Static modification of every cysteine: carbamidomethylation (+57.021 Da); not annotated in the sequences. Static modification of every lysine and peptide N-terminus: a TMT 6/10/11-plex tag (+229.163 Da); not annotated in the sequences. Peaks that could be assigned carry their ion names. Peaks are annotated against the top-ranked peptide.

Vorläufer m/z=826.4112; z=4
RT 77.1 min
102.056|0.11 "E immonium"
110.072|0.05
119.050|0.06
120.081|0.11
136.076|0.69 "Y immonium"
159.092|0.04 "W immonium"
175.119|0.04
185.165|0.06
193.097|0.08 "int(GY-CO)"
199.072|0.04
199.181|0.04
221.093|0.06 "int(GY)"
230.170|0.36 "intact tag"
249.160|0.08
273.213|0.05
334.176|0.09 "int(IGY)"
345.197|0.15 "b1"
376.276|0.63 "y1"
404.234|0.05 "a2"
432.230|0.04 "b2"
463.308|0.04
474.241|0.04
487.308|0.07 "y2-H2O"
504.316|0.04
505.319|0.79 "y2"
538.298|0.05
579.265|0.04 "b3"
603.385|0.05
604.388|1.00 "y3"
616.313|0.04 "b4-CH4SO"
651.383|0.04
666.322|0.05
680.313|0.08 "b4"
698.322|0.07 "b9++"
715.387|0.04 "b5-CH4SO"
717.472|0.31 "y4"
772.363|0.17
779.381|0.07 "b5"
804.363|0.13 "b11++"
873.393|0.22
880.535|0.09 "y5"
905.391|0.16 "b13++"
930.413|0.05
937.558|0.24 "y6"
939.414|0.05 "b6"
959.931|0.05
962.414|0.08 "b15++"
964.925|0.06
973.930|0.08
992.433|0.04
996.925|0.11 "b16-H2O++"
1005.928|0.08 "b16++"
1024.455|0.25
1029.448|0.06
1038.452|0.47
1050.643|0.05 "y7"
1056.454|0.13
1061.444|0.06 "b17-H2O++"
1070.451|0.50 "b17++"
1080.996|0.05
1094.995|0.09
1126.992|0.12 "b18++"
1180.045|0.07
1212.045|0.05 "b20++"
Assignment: DSM[+15.9949]TVCWNRPDSDGGSEIIGYIVEK (very high)
PTMs: oxidation on M3
Calculated monoisotopic mass: 3301.6001 Da
Mass error: +4.7 ppm
Share of listed intensity explained: 71%
Backbone bonds with an ion: 19 of 24
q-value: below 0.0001
Taxon: Mus musculus
Measured neutral mass: 3301.616 Da

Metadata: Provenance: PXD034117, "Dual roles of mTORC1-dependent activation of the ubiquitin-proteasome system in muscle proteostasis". The sample material stems from Mus musculus. The sample: material: skeletal muscle. Digestion: trypsin. Instrument of acquisition: Q Exactive HF.